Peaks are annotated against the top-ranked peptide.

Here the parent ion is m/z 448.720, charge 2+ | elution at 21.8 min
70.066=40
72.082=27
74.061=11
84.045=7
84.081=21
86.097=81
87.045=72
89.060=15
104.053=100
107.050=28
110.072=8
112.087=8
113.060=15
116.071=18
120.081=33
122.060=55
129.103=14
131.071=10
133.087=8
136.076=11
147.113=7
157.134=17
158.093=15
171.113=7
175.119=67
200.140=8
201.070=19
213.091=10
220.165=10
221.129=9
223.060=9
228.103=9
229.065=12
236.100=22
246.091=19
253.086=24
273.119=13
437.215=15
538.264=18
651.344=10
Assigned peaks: 175.119 -> y1+ +R, 437.215 -> y3+ +FD, 538.264 -> y4+ +T, 651.344 -> y5+ +L, 246.091 -> b2+ +MN, 158.093 -> y1-NH3+, 273.119 -> y2-NH3+, 229.065 -> b2-NH3+, 74.061 -> immonium T, 86.097 -> immonium L/I, 104.053 -> immonium M, 112.087 -> immonium R-NH3, 120.081 -> immonium F
Interpretation: MNLTFDR (high, 99%)
Modified residues: none | Molecular formula: C38H61N11O12S | Theoretical neutral mass: 895.4222 Da | Matched intensity: 45% | Source protein: Aromatic amino acid aminotransferase 2 (ARO9, P38840) | Residues: 187-193 | Species: Saccharomyces cerevisiae | Neutral mass: 895.425 Da | Residues the ladder does not order: M1-N2, F5-D6

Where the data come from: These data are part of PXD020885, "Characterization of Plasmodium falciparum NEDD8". The sample is from Saccharomyces cerevisiae. Sample conditions: strain: BY4741; material: anti-HA immunoprecipitate of cell lysate; genotype: rub1 deletion expressing HA-tagged P. falciparum NEDD8; treatment: anti-HA immunoprecipitation; medium: YPD; extract: in-gel tryptic digest. Protease used: trypsin. Instrument used: Q Exactive HF. Fragmentation used: HCD.